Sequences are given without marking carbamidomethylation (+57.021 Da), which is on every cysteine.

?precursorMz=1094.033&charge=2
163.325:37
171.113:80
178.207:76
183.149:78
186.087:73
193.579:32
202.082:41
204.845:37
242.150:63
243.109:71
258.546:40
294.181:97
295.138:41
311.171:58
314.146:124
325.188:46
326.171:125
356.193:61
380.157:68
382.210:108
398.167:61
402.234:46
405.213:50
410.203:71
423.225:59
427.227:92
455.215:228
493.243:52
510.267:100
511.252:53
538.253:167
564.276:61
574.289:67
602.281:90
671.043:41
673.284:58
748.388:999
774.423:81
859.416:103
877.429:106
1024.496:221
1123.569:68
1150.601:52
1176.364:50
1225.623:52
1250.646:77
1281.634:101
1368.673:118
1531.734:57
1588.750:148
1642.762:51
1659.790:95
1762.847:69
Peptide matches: {"LGANATAGYSGTVFEPIDEFK": "99%"}
Modifications: none
Chemical formula: C99H147N23O33
Calculated monoisotopic mass: 2186.0532 Da
Intensity explained: 72%
Cleavages seen: 16 of 20
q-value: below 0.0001
Taxon: Flavobacterium johnsoniae
Observed mass: 2186.051 Da
What each peak is:
748.388: y6
455.215: EPID internal
1024.496: y8
538.253: y4
1588.750: y14
326.171: PID internal
314.146: GANA internal
1368.673: y12
877.429: y7
859.416: y7-18
1281.634: y11
510.267: b6-18
294.181: y2
1659.790: y15
427.227: b5
602.281: PIDEF internal
171.113: b2
186.087: AN internal
243.109: GAN internal
410.203: b5-17
1123.569: y9
242.150: b3
356.193: b4
423.225: y3
1531.734: y13
511.252: b6-17
1642.762: y15-17
405.213: y3-18

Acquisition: Sample organism: Flavobacterium johnsoniae UW101. Sample details: strain: UW101; extract: SDS-PAGE gel bands, trypsin digest. The peptides come from proteins digested with trypsin. The experiment used Orbitrap Fusion Lumos as its mass spectrometer.